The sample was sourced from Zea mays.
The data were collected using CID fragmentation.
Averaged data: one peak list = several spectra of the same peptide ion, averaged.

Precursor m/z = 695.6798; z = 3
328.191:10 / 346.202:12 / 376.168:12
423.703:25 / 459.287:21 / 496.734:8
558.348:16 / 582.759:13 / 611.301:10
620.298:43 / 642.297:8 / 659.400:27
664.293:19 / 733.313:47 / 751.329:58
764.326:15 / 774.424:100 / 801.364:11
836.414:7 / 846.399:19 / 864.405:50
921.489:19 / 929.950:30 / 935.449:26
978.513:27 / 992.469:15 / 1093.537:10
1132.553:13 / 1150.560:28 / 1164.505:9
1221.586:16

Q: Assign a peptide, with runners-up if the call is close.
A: DHPSNLSLAGDGFDTVIQAK
Confidence: very high
Could also be: -

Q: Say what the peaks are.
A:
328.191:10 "y3-H2O" / 346.202:12 "y3" / 376.168:12 "b7++"
423.703:25 "b8-H2O++" / 459.287:21 "y4" / 496.734:8 "b10++"
558.348:16 "y5" / 582.759:13 "b12++" / 611.301:10 "y12++"
620.298:43 "?" / 642.297:8 "?" / 659.400:27 "y6"
664.293:19 "b6" / 733.313:47 "b7-H2O" / 751.329:58 "b7"
764.326:15 "b15++" / 774.424:100 "y7" / 801.364:11 "?"
836.414:7 "a8" / 846.399:19 "b8-H2O" / 864.405:50 "b8"
921.489:19 "y8" / 929.950:30 "?" / 935.449:26 "b9"
978.513:27 "y9" / 992.469:15 "b10" / 1093.537:10 "y10"
1132.553:13 "y11-H2O" / 1150.560:28 "y11" / 1164.505:9 "b12"
1221.586:16 "y12"

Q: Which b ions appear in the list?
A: b6, b7, b8, b9, b10, b12 and b15.